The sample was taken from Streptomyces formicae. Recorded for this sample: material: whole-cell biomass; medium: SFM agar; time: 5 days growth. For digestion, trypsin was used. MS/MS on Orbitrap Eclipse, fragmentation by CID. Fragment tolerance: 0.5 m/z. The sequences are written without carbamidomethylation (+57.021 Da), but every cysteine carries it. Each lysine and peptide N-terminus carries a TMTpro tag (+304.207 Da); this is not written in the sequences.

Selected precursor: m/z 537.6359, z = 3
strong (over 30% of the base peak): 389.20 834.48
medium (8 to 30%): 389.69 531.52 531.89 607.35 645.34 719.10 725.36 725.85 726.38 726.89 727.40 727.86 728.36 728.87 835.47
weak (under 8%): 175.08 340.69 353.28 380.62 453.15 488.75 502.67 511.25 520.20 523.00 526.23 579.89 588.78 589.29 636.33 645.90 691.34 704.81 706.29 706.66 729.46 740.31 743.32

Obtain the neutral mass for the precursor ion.
A neutral mass of 1609.886 Da follows from (m/z − 1.00728) × 3.

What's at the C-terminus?
Arginine (R).

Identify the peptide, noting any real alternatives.
- SRNDQVATLFR | 99%

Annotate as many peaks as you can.
175.08 is y1 | 389.20 is b4^2 | 453.15 is b5^2 | 531.89 is p-H2O^3 | 588.78 is b8^2 | 607.35 is y5 | 645.34 is b9^2 or b3-NH3 | 706.29 is y6 | 719.10 is b10^2 | 834.48 is y7 | 835.47 is y7 13C

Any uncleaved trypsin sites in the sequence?
The number of missed sites is 1: after R2.